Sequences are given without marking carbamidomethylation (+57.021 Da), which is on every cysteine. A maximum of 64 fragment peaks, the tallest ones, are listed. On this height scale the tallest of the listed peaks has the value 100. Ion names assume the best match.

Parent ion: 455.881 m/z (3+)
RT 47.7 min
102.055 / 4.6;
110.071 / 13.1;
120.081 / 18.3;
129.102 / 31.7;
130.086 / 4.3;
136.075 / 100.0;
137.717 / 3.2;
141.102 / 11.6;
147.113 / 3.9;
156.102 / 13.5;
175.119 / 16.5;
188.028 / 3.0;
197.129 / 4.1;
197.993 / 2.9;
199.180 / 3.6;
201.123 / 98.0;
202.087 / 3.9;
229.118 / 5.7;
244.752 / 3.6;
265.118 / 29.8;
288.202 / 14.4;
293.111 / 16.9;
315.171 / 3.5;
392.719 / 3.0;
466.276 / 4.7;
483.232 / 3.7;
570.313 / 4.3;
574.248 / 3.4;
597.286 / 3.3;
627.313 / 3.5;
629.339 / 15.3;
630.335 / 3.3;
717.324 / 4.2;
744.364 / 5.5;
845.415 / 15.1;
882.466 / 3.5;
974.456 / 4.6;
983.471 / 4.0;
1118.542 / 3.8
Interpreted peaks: y1 = 147.11, y3 = 466.28, y4 = 629.34, y4^2 = 315.17, y5 = 744.36, y6 = 845.42, y7 = 974.46, b2 = 229.12, y1-H2O = 129.10, y1-NH3 = 130.09, a2 = 201.12, internal YE-CO = 265.12, internal YE = 293.11, internal YYR = 483.23, imm(E) = 102.06, imm(Y) = 136.08
Proposed peptide: DIYETDYYRK
ID confidence: very strong
Monoisotopic mass: 1364.6248 Da
Intensity explained: 70%
Cleavages seen: 7 of 9
Residues the ladder does not order: D1-I2, Y8-R9

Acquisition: Derived from Homo sapiens. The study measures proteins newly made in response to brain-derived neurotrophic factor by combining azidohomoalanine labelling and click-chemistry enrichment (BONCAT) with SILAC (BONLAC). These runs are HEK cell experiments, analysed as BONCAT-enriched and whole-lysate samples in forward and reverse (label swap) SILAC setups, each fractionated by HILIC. Conditions of this sample: material: cultured cells; fraction: HILIC fraction 13. Enzyme: trypsin. Frag. method: HCD.